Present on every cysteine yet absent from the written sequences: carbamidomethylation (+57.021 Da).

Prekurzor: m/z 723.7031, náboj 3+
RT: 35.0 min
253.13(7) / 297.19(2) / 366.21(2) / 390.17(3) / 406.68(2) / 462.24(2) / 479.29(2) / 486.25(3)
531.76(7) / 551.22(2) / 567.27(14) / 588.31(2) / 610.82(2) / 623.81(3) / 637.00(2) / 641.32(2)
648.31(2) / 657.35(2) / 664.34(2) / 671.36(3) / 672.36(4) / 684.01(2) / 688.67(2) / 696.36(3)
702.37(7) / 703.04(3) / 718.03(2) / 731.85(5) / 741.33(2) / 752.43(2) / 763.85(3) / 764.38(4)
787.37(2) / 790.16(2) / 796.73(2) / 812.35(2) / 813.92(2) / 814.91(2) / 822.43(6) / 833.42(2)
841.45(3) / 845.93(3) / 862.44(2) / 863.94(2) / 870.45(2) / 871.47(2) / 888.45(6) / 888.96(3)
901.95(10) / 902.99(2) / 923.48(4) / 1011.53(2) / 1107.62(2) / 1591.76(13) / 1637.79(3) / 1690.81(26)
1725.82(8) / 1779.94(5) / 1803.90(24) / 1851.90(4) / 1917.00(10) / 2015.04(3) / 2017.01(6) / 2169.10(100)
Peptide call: M(+15.99)EIVDHALHALTDEVIIPH [0.99]
Elemental formula: C96H153N25O30S | Precursor error: -2.8 ppm | Bond coverage: 13 of 18 | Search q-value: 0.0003
Fragment annotation: 253.13 (y2), 366.21 (y3), 479.29 (y4), 822.43 (y7), 923.48 (y8), 462.24 (y8^2), 1107.62 (y10), 1779.94 (y16), 1011.53 (y18^2), 390.17 (b3), 741.33 (b6), 812.35 (b7), 406.68 (b7^2), 531.76 (b9^2), 567.27 (b10^2), 623.81 (b11^2), 731.85 (b13^2), 1591.76 (b14), 1690.81 (b15), 1803.90 (b16), 1917.00 (b17), 787.37 (b14-H2O^2), 702.37 (precursor-CH4SO^3), 718.03 (precursor-NH3^3), 2169.10 (precursor)

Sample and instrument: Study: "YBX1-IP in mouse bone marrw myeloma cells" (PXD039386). This sample is of Mus musculus origin. The sample: material: bone marrow myeloma cells; treatment: immunoprecipitation with anti-YBX1 antibody; extract: YBX1 immunoprecipitate, in-gel trypsin digest. Peptides were generated by digestion with trypsin. Setup: Q Exactive HF, CID.